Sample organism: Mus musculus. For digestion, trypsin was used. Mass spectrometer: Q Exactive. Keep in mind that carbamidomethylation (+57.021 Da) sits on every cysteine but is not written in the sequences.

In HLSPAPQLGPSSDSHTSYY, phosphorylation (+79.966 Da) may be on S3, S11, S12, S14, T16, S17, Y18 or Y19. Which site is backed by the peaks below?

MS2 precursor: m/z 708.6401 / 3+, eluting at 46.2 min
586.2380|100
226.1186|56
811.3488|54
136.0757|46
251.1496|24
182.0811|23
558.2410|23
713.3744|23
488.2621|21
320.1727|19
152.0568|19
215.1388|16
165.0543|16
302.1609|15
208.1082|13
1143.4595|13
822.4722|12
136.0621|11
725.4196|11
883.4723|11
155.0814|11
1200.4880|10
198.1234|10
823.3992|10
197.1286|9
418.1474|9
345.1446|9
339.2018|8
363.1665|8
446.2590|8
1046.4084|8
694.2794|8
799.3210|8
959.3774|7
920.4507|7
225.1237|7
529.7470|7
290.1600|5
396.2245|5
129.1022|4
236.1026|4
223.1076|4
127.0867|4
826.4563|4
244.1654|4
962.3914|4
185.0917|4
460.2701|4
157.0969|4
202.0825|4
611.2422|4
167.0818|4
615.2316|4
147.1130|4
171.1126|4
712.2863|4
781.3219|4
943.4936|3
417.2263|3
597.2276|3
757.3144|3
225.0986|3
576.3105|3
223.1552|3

Result: site S3, HLS(ph)PAPQLGPSSDSHTSYY. With the modification on S3 there is a fit to b5 at 586.2380, b7 at 811.3488 and y10 at 1143.4595; with it on S11 there is not. There is a fit between b5 at 586.2380, b7 at 811.3488 and y10 at 1143.4595 and S3, and none between b5 at 586.2380, b7 at 811.3488 and y10 at 1143.4595 and S12. Fits S3, not S14: b5 at 586.2380, b7 at 811.3488 and y10 at 1143.4595.

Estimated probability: 0.99
Peak assignments: internal GP-CO = 127.0867; Y immonium = 136.0757; internal GP = 155.0814; internal PS-CO = 157.0969; internal PS-H2O = 167.0818; internal LG = 171.1126; y1 = 182.0811; internal PS = 185.0917; internal PQ-CO = 198.1234; a2 = 223.1552; internal SH = 225.0986; internal PQ = 226.1186; b2 = 251.1496; b3-H3PO4 = 320.1727; internal PQL = 339.2018; y2 = 345.1446; internal PQLG = 396.2245; b4-H3PO4 = 417.2263; b3 = 418.1474; b5-H3PO4 = 488.2621; a5 = 558.2410; b5 = 586.2380; internal PSSDSH = 611.2422; b7-H3PO4 = 713.3744; y6 = 757.3144; b7 = 811.3488; b8-H3PO4 = 826.4563; b9-H3PO4 = 883.4723; y8 = 959.3774; y9 = 1046.4084; y10 = 1143.4595; y11 = 1200.4880